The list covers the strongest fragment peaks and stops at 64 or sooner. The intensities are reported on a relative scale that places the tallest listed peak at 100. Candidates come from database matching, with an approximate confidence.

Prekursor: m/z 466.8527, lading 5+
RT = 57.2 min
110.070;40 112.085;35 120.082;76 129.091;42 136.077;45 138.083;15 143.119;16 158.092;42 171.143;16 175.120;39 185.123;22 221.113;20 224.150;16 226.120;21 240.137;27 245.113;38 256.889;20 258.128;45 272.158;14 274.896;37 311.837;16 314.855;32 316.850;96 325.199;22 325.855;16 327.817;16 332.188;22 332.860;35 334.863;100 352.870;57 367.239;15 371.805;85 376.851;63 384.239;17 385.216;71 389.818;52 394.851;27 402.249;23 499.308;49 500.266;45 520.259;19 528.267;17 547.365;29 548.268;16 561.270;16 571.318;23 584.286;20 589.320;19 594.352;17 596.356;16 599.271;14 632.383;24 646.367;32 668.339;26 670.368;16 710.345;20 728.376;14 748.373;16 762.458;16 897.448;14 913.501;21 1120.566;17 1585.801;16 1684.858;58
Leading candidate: VERDFTIRPIREGDFPQVR
Conf.: 90%
Calculated mass: 2329.2291 Da
Mass error: -0.9 ppm
Bonds covered: 6 of 18
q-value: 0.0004
Precursor neutral mass: 2329.227 Da
Labelled peaks:
120.08	F immonium
158.09	y1-NH3
175.12	y1
384.24	y3-H2O
385.22	b3
402.25	y3
499.31	y4
500.27	b8-H2O++
520.26	int(RDFT)
646.37	y5
668.34	int(PIREGD)
748.37	b6
1684.86	b14

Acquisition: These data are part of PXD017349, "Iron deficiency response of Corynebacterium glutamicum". Sample source (organism): Corynebacterium glutamicum ATCC 13032. Experimental condition: strain: ATCC 13032; genotype: wild type; material: cells; medium: glucose minimal medium; time: late exponential phase; treatment: regular iron; dose: 36 µM iron. The enzyme used for digestion was trypsin. The instrument used was TripleTOF 6600.